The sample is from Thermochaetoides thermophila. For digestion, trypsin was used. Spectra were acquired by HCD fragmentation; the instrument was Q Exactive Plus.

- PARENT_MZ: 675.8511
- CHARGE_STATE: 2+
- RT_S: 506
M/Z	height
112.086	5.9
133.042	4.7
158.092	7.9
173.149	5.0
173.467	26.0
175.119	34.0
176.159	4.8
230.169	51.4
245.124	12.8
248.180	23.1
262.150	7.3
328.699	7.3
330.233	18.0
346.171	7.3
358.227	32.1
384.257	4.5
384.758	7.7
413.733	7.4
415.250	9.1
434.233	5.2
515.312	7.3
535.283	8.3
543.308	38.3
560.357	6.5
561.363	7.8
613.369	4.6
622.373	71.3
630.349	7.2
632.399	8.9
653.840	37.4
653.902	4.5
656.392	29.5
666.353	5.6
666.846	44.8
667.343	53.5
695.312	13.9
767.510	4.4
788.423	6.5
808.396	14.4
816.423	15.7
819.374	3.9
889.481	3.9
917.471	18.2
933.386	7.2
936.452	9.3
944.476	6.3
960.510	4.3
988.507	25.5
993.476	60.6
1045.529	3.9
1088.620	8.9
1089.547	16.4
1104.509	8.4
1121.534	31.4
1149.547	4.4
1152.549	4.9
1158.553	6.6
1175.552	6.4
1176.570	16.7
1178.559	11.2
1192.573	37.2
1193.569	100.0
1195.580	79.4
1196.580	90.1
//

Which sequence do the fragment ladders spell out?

Precursor m/z 675.8511, charge 2+, neutral mass 1349.688 Da.

y series, read from the C-terminus, starting from water plus a proton (19.018):
y1 175.119: +156.101 = R
y2 262.150: +87.031 = S
y4 434.233: +172.083 = a gap that fits A + T (order open)
y5 535.283: +101.050 = T
y6 695.312: +160.029 = C(+57.02)
y7 808.396: +113.084 = L/I
y8 936.452: +128.056 = Q
y9 993.476: +57.024 = G
Remainder from the last y ion to MH+: 357.22 = Q with the terminal +229.16

b ions, from the N-terminus, starting at a proton (1.007):
b1 358.227: +357.220 = Q with the terminal +229.16
b2 415.250: +57.023 = G
b3 543.308: +128.058 = Q
b4 656.392: +113.084 = L/I
b5 816.423: +160.031 = C(+57.02)
b6 917.471: +101.048 = T
b7 988.507: +71.036 = A
b8 1089.547: +101.040 = T
Mass difference, last b ion to MH+ minus H2O: 243.14 = a gap that fits R + S (order open)

The sequence assigned to this spectrum is (tmt)-QGQIC(cam)TATSR, and its computed mass is 1349.692 Da. Caveat: nothing in these steps tells L from I.

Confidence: 99%
Fragment annotation: imm R-NH3 = 112.086, imm C(cam) = 133.042, y1-NH3 = 158.092, y1 = 175.119, cleaved tag = 230.169, y2-NH3 = 245.124, y2 = 262.150, a1 = 330.233, y3-NH3 = 346.171, b1 = 358.227, b2 = 415.250, y4 = 434.233, a3 = 515.312, y5 = 535.283, b3 = 543.308, b4 = 656.392, parent-H2O^2 = 666.846, parent-NH3^2 = 667.343, y6 = 695.312, a5 = 788.423, y7 = 808.396, b5 = 816.423, b6 = 917.471, y8 = 936.452, a7 = 960.510, b7 = 988.507, y9 = 993.476, b8 = 1089.547